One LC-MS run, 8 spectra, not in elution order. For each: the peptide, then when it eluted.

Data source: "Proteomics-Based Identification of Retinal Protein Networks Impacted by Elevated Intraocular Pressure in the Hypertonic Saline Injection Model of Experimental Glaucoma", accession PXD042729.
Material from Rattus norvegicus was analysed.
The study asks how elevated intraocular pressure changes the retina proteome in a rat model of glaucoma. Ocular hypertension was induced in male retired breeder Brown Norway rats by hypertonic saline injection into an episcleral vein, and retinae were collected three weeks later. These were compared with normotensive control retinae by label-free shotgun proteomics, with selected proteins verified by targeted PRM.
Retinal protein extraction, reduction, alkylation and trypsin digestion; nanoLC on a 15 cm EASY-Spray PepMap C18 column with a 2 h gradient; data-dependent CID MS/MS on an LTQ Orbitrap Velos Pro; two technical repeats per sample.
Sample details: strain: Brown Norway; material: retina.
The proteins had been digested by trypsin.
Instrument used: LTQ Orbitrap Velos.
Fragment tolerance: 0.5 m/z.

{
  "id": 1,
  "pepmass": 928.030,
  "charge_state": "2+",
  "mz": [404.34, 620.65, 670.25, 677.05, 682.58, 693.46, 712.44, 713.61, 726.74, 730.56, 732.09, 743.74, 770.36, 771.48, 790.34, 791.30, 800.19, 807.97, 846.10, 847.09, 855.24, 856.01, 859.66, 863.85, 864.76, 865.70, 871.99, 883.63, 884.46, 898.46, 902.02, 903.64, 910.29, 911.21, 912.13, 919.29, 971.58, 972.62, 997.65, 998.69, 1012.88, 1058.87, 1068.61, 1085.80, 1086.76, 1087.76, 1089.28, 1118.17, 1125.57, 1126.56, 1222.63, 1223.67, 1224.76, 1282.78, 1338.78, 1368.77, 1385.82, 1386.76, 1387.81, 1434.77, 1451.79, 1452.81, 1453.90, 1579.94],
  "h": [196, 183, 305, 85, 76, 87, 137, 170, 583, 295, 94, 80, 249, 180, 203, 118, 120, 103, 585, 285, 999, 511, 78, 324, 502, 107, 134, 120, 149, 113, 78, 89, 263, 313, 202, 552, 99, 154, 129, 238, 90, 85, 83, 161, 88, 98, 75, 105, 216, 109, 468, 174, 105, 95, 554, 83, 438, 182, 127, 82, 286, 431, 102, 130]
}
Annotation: 404.34 = y3; 670.25 = b12(2+); 693.46 = y11(2+); 712.44 = y6-H2O; 726.74 = b13(2+); 730.56 = y6; 770.36 = b7; 855.24 = b15(2+); 884.46 = b8; 919.29 = precursor-H2O(2+); 971.58 = y8; 997.65 = b9; 1068.61 = y9-NH3; 1085.80 = y9; 1086.76 = y9+i; 1125.57 = b10; 1126.56 = b10+i; 1222.63 = y10; 1223.67 = y10+i; 1338.78 = b12; 1368.77 = y11-NH3; 1385.82 = y11; 1386.76 = y11+i; 1434.77 = b13-NH3; 1451.79 = b13; 1579.94 = b14
Possible identities:
  IGAEVYHNLKNVIKEK	99%
tR = 21.0 min

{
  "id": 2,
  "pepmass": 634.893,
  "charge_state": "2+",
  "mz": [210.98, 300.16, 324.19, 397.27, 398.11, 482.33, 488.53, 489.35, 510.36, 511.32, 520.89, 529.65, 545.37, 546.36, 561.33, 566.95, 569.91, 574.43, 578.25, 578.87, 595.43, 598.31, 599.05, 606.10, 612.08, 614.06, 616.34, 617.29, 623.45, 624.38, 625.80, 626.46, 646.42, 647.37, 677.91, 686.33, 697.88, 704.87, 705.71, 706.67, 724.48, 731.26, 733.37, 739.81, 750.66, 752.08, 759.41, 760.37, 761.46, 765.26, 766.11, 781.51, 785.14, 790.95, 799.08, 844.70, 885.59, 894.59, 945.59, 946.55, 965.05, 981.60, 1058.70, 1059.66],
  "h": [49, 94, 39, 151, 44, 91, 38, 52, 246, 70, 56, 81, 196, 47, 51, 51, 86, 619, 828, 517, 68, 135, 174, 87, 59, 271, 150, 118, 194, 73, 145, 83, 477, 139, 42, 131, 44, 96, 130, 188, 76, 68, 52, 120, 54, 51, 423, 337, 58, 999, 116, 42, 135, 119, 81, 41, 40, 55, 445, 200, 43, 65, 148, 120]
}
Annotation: 324.19 = b3; 482.33 = a4; 510.36 = b4; 511.32 = b4+i; 520.89 = y9-H2O(2+); 545.37 = y5; 546.36 = y5+i; 578.25 = y10(2+); 595.43 = a5; 623.45 = b5; 624.38 = b5+i; 625.80 = precursor-H2O(2+); 646.42 = y6; 647.37 = y6+i; 724.48 = b6; 759.41 = y7; 781.51 = b7; 945.59 = y8; 946.55 = y8+i; 981.60 = b9; 1058.70 = y9; 1059.66 = y9+i
Possible identities:
  IPLWLTGSLLR	99%
tR = 51.0 min

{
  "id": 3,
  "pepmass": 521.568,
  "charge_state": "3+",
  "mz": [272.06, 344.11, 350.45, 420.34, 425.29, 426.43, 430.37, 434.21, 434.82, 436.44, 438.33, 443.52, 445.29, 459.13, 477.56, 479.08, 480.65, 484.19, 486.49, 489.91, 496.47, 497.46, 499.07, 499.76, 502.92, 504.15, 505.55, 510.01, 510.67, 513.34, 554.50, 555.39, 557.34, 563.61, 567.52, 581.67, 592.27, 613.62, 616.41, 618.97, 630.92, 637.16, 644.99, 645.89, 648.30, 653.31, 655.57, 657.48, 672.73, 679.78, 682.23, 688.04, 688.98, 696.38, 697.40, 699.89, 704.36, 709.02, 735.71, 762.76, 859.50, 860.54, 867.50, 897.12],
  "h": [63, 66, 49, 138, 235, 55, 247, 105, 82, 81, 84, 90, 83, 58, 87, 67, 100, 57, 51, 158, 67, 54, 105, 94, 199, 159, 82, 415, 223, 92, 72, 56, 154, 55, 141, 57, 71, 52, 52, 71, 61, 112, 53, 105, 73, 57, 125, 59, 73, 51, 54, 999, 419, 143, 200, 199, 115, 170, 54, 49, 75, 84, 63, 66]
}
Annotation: 420.34 = y3-H2O; 425.29 = b7-H2O(2+) or y9(3+); 430.37 = y6(2+); 434.21 = b7(2+); 438.33 = y3; 489.91 = b8-H2O(2+); 499.07 = b8(2+); 502.92 = y11(3+); 557.34 = b5-H2O; 567.52 = y4; 644.99 = b10(2+); 688.04 = y10(2+); 696.38 = y5; 699.89 = b11-H2O(2+); 704.36 = b6; 709.02 = b11(2+); 859.50 = y6; 867.50 = b7
Possible identities:
  GMTREEYEEYQK	99%
tR = 11.5 min

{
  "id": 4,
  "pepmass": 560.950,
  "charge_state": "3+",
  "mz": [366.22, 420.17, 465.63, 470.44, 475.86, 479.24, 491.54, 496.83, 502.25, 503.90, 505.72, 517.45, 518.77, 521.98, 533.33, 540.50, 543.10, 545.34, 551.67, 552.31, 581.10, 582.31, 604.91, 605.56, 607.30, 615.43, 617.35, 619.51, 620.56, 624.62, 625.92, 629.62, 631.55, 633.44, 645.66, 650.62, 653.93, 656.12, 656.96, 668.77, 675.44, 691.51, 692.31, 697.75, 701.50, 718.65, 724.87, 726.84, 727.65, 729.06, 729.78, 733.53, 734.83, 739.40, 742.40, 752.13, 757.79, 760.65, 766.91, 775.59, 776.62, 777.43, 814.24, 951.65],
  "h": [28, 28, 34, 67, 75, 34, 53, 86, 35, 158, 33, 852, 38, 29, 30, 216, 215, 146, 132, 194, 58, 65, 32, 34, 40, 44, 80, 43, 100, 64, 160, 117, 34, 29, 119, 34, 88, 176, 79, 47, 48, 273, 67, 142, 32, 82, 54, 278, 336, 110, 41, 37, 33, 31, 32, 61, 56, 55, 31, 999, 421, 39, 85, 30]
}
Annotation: 582.31 = y11(2+); 625.92 = b12(2+); 656.12 = y12(2+); 691.51 = y13(2+); 726.84 = y14(2+); 775.59 = y15(2+)
Possible identities:
  MPAAFMGMLKGDNLGK	99%
tR = 37.0 min

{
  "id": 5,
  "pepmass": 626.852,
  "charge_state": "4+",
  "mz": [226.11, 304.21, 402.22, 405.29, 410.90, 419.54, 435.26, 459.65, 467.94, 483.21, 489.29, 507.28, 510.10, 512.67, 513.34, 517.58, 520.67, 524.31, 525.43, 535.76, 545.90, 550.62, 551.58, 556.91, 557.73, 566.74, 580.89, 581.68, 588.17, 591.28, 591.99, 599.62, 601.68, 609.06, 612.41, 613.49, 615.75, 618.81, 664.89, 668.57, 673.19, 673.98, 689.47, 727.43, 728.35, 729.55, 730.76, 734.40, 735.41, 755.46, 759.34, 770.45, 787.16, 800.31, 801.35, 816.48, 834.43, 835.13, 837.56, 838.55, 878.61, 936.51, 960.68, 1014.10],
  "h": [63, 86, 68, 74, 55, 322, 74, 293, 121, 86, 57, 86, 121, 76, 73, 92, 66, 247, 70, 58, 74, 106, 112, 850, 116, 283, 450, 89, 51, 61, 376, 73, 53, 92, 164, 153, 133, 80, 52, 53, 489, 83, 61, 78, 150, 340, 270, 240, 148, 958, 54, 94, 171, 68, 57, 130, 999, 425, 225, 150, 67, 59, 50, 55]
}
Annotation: 226.11 = a2; 419.54 = b8(2+); 467.94 = b9(2+); 507.28 = b5-H2O; 524.31 = b10(2+) or y14(3+); 556.91 = y15(3+); 580.89 = b11(2+); 612.41 = b6; 673.19 = y12(2+) or b13(2+); 729.55 = y13(2+); 834.43 = y15(2+); 837.56 = b8; 838.55 = b8+i; 878.61 = b17(2+); 1014.10 = b20(2+)
Possible identities:
  RPGTLSPQPLLSPQDPAALSFRR	99%
tR = 32.6 min

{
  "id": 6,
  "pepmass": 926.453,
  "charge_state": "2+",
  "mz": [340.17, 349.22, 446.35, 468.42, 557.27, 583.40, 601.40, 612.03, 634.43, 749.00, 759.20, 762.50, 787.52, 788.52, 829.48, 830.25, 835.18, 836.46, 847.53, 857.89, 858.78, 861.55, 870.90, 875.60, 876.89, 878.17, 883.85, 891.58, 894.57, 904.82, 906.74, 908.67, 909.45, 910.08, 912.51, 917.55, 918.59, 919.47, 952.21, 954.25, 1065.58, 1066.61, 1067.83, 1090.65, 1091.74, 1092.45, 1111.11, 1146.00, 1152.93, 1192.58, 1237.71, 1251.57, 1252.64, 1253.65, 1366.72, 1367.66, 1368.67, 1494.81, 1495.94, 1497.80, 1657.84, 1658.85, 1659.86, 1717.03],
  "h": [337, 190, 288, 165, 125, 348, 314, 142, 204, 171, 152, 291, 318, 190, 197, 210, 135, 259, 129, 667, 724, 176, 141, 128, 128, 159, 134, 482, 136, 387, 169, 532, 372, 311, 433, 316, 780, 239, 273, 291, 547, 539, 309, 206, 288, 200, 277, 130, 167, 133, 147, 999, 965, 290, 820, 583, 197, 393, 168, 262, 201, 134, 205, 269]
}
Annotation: 340.17 = b3-H2O; 349.22 = y3; 583.40 = b5-H2O; 601.40 = b5; 634.43 = y5; 762.50 = y6; 787.52 = b6; 788.52 = b6+i; 829.48 = y13(2+); 857.89 = y14(2+); 861.55 = y7; 917.55 = precursor-H2O(2+); 918.59 = y8; 919.47 = y8+i; 1065.58 = y9; 1090.65 = b9; 1251.57 = y10; 1252.64 = y10+i; 1366.72 = y11; 1367.66 = y11+i; 1494.81 = y12; 1495.94 = y12+i; 1657.84 = y13; 1658.85 = y13+i; 1659.86 = b14-H2O
Possible identities:
  HGYKDWFGVQWVSSR	99%
tR = 35.9 min

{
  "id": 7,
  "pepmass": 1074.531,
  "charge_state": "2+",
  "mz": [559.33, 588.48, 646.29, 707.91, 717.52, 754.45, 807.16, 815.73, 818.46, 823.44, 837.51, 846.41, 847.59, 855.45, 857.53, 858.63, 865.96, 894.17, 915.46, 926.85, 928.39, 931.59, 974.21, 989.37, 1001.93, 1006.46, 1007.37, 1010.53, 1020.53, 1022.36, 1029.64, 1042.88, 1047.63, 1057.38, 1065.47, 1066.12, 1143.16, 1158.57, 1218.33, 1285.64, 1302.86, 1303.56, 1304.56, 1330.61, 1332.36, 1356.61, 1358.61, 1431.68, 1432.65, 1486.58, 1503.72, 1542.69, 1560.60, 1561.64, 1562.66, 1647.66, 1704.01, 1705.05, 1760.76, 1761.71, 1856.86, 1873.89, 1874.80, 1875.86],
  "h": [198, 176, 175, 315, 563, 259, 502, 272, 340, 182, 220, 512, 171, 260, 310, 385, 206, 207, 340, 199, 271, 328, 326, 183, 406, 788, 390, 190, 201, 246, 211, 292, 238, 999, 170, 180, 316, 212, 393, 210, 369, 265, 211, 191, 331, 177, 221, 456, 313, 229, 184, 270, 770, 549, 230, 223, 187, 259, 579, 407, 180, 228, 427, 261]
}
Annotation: 559.33 = b4; 588.48 = y5; 646.29 = b5; 717.52 = y6 or b6; 818.46 = y7; 846.41 = b7; 847.59 = b7+i; 931.59 = y8; 989.37 = b8-NH3; 1006.46 = b8; 1007.37 = b8+i; 1065.47 = precursor-H2O(2+); 1285.64 = y11-NH3; 1302.86 = y11; 1330.61 = b11; 1431.68 = y12 or b12; 1542.69 = b13-H2O; 1560.60 = b13; 1561.64 = b13+i; 1647.66 = b14; 1760.76 = b15; 1761.71 = b15+i; 1856.86 = b16-NH3; 1873.89 = b16
Possible identities:
  RC[Carbamidomethyl]ELSAEC[Carbamidomethyl]PNLTESLLQK	99%
tR = 31.3 min

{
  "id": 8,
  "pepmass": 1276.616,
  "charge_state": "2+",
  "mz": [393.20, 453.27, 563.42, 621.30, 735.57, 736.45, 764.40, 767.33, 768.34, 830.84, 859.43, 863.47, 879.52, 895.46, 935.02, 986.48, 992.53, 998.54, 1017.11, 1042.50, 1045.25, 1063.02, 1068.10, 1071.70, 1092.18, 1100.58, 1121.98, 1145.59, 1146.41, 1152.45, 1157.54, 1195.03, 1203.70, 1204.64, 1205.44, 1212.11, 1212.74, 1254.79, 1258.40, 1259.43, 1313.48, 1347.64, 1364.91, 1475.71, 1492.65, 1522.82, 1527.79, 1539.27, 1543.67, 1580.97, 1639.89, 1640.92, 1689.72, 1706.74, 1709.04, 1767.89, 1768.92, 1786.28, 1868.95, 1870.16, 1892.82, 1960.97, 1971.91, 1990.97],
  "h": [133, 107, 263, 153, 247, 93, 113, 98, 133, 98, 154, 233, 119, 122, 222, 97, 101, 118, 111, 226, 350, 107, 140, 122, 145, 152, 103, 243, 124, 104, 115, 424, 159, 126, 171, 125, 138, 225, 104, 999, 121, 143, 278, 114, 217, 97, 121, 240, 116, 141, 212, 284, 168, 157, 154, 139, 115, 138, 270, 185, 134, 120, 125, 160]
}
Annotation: 393.20 = y3; 563.42 = y5; 735.57 = y7; 736.45 = y7+i; 767.33 = b7-H2O; 768.34 = b7-NH3; 863.47 = y8; 895.46 = b9-H2O; 935.02 = y17(2+); 992.53 = y9; 1042.50 = b10-H2O; 1045.25 = y19(2+) or b19(2+); 1195.03 = b22-H2O(2+) or b22-NH3(2+); 1212.11 = y22(2+); 1492.65 = y13; 1543.67 = b14-NH3; 1639.89 = y14; 1689.72 = b15; 1767.89 = y16; 1768.92 = y16+i; 1868.95 = y17; 1971.91 = b18-H2O
Possible identities:
  EGYNGYTGAFQC[Carbamidomethyl]LVEKGDVAFVK	99%
tR = 46.6 min